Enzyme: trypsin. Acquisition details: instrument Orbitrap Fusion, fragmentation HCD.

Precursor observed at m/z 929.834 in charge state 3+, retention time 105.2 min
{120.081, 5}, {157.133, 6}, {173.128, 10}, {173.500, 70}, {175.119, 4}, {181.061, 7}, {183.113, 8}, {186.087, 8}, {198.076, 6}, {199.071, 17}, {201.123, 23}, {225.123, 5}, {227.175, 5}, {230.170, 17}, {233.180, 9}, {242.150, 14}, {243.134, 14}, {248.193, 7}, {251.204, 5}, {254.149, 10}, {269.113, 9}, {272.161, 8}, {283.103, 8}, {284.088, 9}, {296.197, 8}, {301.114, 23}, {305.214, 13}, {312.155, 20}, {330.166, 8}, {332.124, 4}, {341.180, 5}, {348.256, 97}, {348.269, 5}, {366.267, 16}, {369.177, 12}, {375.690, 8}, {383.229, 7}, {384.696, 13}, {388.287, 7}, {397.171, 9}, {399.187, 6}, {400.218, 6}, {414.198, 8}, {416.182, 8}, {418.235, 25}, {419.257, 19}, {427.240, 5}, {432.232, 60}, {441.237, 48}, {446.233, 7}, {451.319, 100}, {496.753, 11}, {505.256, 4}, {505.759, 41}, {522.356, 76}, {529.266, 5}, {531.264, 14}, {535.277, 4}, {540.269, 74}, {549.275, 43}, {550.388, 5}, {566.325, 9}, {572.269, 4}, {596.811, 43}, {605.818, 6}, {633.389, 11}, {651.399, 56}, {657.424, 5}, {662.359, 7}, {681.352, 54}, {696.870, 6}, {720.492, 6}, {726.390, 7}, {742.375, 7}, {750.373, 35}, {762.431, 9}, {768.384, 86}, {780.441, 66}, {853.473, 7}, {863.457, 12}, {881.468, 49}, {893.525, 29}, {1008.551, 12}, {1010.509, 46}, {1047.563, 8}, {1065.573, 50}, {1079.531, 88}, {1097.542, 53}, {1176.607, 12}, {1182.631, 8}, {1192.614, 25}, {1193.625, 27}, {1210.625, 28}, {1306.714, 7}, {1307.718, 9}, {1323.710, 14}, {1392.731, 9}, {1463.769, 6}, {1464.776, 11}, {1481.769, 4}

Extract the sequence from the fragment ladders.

The precursor at m/z 929.834, charge 3+, has a neutral mass of 2786.480 Da.

y ions in order from the C-terminus, measured from water plus a proton (19.018):
y1 451.319: +432.301 = K(+304.21)
y2 522.356: +71.037 = A
y3 651.399: +129.043 = E
y4 780.441: +129.042 = E
y5 893.525: +113.084 = L/I
y6 1008.551: +115.026 = D
y7 1065.573: +57.022 = G
y8 1193.625: +128.052 = Q
y9 1306.714: +113.089 = L/I
y11 1464.776: +158.062 = a gap, perhaps A + S, or G + T
Mass difference, last y ion to MH+: 1322.71 = a stretch that the mass alone does not identify

b series, read from the N-terminus, beginning at a proton (1.007):
b1 419.257: +418.250 = N with the terminal +304.21
b2 566.325: +147.068 = F
b3 681.352: +115.027 = D
b4 768.384: +87.032 = S
b5 881.468: +113.084 = L/I
b6 1010.509: +129.041 = E
b7 1097.542: +87.033 = S
b8 1210.625: +113.083 = L/I
b9 1323.710: +113.085 = L/I
b11 1481.769: +158.059 = a gap, perhaps A + S, or G + T

Combined: [TMTpro]-NFDSLESLL{158.059}LQGDLEEAK[TMTpro]. These steps give only the mass of each gap. L is written for L/I.

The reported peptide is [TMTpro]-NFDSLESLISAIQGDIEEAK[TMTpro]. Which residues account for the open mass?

158.059 = SA (calculated 158.069)
Calculated mass 2786.484 Da; observed 2786.480 Da.

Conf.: 99%
Assignments: y1 +K[TMTpro] (451.319), y2 +A (522.356), y3 +E (651.399), y4 +E (780.441), y5 +I (893.525), y6 +D (1008.551), y7 +G (1065.573), y8 +Q (1193.625), y9 +I (1306.714), y11 +SA (1464.776), b1 +[TMTpro]-N (419.257), b2 +F (566.325), b3 +D (681.352), b4 +S (768.384), b5 +L (881.468), b6 +E (1010.509), b7 +S (1097.542), b8 +L (1210.625), b9 +I (1323.710), b11 +SA (1481.769), y3-18 (633.389), y4-18 (762.431), y7-18 (1047.563), y8-17 (1176.607), b4-18 (750.373), b5-18 (863.457), b7-18 (1079.531), b8-18 (1192.614), b10-18 (1392.731), b11-18 (1463.769), a5 (853.473), a8 (1182.631), int. SL-28 (173.128), int. SL-18 (183.113), int. QG (186.087), int. SL (201.123), int. LE-18 (225.123), int. LI (227.175), int. IQ (242.150), int. LE (243.134), int. ISA-18 (254.149), int. ISA (272.161), int. QGD (301.114), int. SLE-18 (312.155), int. SLE (330.166), int. SAIQ (400.218), int. IQGD (414.198), imm F (120.081), whole tag (305.214), y9 M+1 (1307.718)